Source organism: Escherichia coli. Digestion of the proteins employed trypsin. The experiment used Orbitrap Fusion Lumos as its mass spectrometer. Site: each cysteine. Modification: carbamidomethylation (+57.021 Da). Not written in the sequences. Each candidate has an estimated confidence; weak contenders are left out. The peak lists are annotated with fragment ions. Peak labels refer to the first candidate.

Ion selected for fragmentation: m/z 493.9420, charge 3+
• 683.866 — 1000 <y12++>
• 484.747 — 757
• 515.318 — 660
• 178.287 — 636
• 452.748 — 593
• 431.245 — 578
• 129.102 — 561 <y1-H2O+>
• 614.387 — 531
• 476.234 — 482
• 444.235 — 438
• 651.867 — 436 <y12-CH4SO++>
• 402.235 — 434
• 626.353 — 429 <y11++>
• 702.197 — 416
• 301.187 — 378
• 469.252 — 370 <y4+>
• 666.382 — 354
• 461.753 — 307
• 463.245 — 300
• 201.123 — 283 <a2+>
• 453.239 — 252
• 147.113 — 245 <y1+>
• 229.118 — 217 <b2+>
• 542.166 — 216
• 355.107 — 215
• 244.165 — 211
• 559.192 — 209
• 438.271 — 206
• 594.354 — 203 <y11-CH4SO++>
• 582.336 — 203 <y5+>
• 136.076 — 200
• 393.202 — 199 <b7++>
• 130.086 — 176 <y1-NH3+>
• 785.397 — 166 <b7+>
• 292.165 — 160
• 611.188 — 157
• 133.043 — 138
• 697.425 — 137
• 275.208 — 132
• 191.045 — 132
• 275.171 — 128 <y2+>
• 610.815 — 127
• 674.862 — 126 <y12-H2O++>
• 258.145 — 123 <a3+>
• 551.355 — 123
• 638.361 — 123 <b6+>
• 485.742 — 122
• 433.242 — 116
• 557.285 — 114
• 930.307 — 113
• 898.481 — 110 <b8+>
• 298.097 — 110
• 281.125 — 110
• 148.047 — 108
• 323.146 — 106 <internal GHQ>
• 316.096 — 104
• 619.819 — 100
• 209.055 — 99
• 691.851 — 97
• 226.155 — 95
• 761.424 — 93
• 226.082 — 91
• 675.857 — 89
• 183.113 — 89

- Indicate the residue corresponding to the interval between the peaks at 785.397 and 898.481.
  The distance between the peaks is 113.084, which fits the residue mass of leucine or isoleucine (L/I), 113.084.

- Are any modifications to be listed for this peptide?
  Yes, it carries oxidation on M7.

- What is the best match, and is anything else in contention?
  LDGRPVM(ox)IIGHQK
Probability: 99%

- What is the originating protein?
  Acetyl-coenzyme A carboxylase carboxyl transferase subunit alpha (accA, P0ABD6), residues 108 to 120.